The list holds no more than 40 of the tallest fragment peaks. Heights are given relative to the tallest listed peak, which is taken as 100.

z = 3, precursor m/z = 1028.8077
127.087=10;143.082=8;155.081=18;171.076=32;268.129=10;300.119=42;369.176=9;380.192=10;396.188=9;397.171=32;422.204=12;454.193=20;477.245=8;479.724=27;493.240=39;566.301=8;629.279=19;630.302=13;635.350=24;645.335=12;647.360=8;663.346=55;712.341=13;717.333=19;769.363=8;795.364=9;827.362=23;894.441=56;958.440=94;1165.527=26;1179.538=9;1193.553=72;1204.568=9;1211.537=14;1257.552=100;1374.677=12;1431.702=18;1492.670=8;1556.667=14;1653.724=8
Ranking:
1) GLPGPP[Oxidation]GAPGPQGFQGPP[Oxidation]GEP[Oxidation]GEP[Oxidation]GASGPM[Oxidation]GPR 15%
2) GLP[Oxidation]GPPGAPGPQGFQGPP[Oxidation]GEP[Oxidation]GEP[Oxidation]GASGPM[Oxidation]GPR 15%
3) something unlisted 70%
The site of the modification is ambiguous.
Peak identities for the first candidate:
mz,ion
630.302,y6
717.333,y7
958.440,y10
479.724,y10++
1257.552,y13
629.279,y13++
1556.667,y16
1653.724,y17
827.362,y17++
1211.537,y25++
663.346,b8
1374.677,b15
1431.702,b16
566.301,y6-CH4SO
894.441,y10-CH4SO
1193.553,y13-CH4SO
1492.670,y16-CH4SO
795.364,y17-CH4SO++
1179.538,y25-CH4SO++
645.335,b8-H2O
635.350,a8
127.087,int. PG-CO
143.082,int. P[Oxidation]G-CO
155.081,int. PG
171.076,int. P[Oxidation]G
268.129,int. GPP[Oxidation]
300.119,int. P[Oxidation]GE
380.192,int. PGPQ
396.188,int. QGPP[Oxidation]
397.171,int. PP[Oxidation]GE
422.204,int. PGPP[Oxidation]G
493.240,int. PGPP[Oxidation]GA

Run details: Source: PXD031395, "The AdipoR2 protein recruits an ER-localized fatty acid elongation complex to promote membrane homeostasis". Organisms in this study: Caenorhabditis elegans and Homo sapiens. Recorded for this sample: material: whole worms; extract: anti-HA immunoprecipitate; method: Q Exactive HF, HCD. Protein cleavage by trypsin. Fragmentation method: HCD.